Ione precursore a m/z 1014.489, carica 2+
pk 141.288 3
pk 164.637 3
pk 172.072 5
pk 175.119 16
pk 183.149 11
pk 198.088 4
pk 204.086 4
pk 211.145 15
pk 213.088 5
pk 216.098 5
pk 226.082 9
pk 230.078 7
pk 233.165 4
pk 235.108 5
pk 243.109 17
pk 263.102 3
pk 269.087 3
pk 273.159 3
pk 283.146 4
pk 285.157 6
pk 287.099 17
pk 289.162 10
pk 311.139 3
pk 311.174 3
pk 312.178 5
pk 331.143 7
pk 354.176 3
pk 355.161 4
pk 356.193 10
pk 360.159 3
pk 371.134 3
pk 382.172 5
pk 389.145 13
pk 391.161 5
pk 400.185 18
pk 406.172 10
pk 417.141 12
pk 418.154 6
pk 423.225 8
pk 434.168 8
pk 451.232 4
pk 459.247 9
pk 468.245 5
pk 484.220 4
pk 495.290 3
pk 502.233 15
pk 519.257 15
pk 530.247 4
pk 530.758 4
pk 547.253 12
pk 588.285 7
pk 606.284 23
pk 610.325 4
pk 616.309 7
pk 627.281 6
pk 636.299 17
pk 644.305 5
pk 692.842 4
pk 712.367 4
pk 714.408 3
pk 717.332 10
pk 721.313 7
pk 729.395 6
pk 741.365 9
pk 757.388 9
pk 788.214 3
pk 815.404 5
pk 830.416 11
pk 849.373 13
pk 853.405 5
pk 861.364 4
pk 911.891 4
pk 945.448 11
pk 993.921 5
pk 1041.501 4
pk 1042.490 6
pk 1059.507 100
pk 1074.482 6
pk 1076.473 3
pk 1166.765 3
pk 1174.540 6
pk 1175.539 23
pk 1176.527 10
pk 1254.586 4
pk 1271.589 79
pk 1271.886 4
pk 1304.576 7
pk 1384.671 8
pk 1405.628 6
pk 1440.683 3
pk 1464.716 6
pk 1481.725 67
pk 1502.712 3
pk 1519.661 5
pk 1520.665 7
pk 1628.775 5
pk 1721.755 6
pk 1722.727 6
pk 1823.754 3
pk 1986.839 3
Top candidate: IGNDFPLPDPIQDSTENR
Estimated probability: 99%
Modifications: none; Formula: C87H134N24O32; Theoretical neutral mass: 2026.9596 Da; Share of listed intensity explained: 59%; Cleavages seen: 13 of 17; Observed mass: 2026.963 Da; Residues whose order the peaks leave open: I1-N3, P10-I11, T15-E16
Peaks accounted for: 175.12 -> y1, 289.16 -> y2, 519.26 -> y4, 606.28 -> y5, 721.31 -> y6, 849.37 -> y7, 1059.51 -> y9, 1174.54 -> y10, 1271.59 -> y11, 636.30 -> y11++, 1384.67 -> y12, 692.84 -> y12++, 1481.73 -> y13, 741.37 -> y13++, 285.16 -> b3, 400.19 -> b4, 547.25 -> b5, 644.31 -> b6, 757.39 -> b7, 1041.50 -> y9-H2O, 1042.49 -> y9-NH3, 382.17 -> b4-H2O, 627.28 -> b6-NH3, 616.31 -> a6, 729.40 -> a7, 172.07 -> int GN, 183.15 -> int PL-CO, 211.15 -> int PL, 213.09 -> int PD, 230.08 -> int ND, 235.11 -> int DF-CO, 263.10 -> int DF, 287.10 -> int GND, 360.16 -> int DFP, 423.23 -> int PLPD, 434.17 -> int GNDF

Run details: Enzyme: trypsin. Fragmentation by HCD.